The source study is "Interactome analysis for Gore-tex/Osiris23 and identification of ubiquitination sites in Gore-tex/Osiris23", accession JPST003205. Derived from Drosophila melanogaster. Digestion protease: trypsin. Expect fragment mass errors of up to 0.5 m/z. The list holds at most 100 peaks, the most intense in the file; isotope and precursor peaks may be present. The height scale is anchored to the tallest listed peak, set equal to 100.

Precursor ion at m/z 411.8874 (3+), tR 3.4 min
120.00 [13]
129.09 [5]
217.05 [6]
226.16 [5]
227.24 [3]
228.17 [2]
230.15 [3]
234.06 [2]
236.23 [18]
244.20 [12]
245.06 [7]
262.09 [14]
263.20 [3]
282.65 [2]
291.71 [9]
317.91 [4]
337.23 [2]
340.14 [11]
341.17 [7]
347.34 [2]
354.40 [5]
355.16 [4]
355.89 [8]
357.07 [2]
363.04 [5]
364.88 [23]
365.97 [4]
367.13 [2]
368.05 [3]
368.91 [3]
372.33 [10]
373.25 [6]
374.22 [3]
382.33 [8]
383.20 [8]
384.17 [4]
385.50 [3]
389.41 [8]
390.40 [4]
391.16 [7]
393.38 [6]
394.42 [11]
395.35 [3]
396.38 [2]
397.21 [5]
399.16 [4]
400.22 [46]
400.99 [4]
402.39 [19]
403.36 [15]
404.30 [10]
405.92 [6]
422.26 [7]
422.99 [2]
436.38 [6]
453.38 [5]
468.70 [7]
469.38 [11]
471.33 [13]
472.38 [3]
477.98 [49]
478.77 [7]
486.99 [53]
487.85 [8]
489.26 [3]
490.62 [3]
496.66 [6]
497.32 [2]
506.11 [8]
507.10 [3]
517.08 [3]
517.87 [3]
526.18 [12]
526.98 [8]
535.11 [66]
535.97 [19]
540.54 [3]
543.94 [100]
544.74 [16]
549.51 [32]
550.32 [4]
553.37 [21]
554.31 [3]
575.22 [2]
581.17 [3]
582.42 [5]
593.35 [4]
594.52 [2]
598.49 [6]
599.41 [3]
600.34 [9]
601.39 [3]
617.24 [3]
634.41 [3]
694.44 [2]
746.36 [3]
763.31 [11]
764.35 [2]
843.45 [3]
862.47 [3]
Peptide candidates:
- FNEDKEVKPK | high
Chemical formula: C55H88N14O18; Theoretical neutral mass: 1232.6401 Da; Matched intensity: 41%; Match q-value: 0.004; Protein match: Dolichyl-diphosphooligosaccharide--protein glycosyltransferase subunit 2 (OstDelta, Q7K110); Residues: 507-516; Organism: Drosophila melanogaster; Measured neutral mass: 1232.640 Da
Ion assignments:
m/z 120.00: imm(F)
m/z 236.23: y(4)++
m/z 244.20: y(2)+
m/z 262.09: b(2)+
m/z 291.71: y(5)-H2O++
m/z 355.89: y(6)-H2O++
m/z 364.88: y(6)++
m/z 372.33: y(3)+
m/z 391.16: b(3)+
m/z 422.26: y(7)++
m/z 471.33: y(4)+
m/z 472.38: y(4)+ iso1
m/z 477.98: y(8)-H2O++
m/z 486.99: y(8)++
m/z 506.11: b(4)+
m/z 507.10: b(4)+ iso1
m/z 543.94: y(9)++
m/z 600.34: y(5)+
m/z 601.39: y(5)+ iso1
m/z 763.31: b(6)+
m/z 764.35: b(6)+ iso1
m/z 843.45: y(7)+
m/z 862.47: b(7)+